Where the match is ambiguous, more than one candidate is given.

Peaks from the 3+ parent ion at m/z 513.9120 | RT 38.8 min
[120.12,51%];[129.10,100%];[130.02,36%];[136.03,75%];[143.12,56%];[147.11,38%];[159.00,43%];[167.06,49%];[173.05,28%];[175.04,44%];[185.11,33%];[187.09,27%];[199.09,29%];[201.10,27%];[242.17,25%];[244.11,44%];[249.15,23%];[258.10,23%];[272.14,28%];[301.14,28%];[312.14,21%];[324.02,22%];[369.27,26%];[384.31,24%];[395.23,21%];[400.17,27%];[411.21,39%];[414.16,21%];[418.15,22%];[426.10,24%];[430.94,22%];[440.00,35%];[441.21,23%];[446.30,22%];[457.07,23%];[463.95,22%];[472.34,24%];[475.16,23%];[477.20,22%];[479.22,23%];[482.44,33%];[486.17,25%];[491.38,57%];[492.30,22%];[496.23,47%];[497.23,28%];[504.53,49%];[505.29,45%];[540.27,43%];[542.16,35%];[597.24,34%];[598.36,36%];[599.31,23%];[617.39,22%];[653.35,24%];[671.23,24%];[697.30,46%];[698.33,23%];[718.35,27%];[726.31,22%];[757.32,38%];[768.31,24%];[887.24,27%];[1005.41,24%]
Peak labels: 175.04: y1 +R, 312.14: y2 +H, 411.21: y3 +V, 540.27: y4 +E, 653.35: y5 +L, 768.31: y6 +D, 324.02: b2 +H(cam)E, 395.23: b3 +A, 542.16: b4 +F, 671.23: b5 +E, 887.24: b7 +TD, 167.06: a1, 120.12: immonium F
Possible peptides:
1) H(cam)EAFETDLEVHR (0.45)
2) HE(cam)AFETDLEVHR (0.25)
3) (cam)-HEAFETDLEVHR (0.05)

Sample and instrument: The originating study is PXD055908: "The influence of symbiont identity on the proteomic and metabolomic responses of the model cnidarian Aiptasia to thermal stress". The analysed material came from Exaiptasia diaphana. Experimental condition: material: host tissue fraction (symbionts removed). The peptides result from digestion with trypsin. Setup: Orbitrap Fusion Lumos, HCD. Fragment m/z values are accurate only to about 0.5.